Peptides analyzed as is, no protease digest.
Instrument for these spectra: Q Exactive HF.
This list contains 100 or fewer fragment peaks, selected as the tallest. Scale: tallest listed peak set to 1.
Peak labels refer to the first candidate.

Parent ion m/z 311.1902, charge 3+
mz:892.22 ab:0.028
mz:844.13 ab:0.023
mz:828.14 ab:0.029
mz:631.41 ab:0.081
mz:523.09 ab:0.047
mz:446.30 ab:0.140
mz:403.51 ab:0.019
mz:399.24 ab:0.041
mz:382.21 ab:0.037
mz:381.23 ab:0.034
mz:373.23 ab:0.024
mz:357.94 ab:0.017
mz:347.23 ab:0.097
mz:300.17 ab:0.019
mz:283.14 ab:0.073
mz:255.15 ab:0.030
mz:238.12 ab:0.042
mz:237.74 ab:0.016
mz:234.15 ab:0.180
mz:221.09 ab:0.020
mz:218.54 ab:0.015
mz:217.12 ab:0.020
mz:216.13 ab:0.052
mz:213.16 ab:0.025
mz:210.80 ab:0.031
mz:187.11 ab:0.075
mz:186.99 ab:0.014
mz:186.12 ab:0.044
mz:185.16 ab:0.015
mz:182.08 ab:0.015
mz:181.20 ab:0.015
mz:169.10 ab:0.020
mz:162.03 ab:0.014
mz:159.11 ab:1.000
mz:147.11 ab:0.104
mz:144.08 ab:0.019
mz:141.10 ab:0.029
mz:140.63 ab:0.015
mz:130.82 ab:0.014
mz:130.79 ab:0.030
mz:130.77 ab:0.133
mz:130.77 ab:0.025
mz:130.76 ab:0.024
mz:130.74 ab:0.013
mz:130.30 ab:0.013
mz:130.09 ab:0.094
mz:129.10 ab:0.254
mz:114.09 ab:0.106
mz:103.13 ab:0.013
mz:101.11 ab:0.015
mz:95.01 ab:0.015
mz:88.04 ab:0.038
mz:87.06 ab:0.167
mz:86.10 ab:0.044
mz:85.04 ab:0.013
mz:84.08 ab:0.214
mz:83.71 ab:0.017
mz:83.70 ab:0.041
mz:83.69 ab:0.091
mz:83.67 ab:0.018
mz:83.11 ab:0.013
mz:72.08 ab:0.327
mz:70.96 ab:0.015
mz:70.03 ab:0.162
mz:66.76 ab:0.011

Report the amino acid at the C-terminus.
Lysine [K].

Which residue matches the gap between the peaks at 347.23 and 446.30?
It works out to 99.07, which fits valine (V) (residue mass 99.07).

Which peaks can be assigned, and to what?
y1 at 147.11, y2 at 234.15, y3 at 347.23, y4 at 446.30, y6 at 631.41, y7++ at 373.23, b2 at 187.11, y1-H2O at 129.10, y1-NH3 at 130.09, y2-H2O at 216.13, y2-NH3 at 217.12, b2-H2O at 169.10, b3-H2O at 283.14, a2 at 159.11, int VL-CO at 185.16, int GK at 186.12, int VL at 213.16, int NGK at 300.17, int VNGK at 399.24, V immonium at 72.08, K-NH3 immonium at 84.08, L/I immonium at 86.10, N immonium at 87.06, K immonium at 101.11

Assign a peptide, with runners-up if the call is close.
#1 SVNGKVLSK (99%)

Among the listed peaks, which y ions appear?
y1, y2, y3, y4, y6 and y7.

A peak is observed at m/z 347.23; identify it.
For m/z 347.23, the assignment is y3: the last 3 residues (LSK), charge 1+.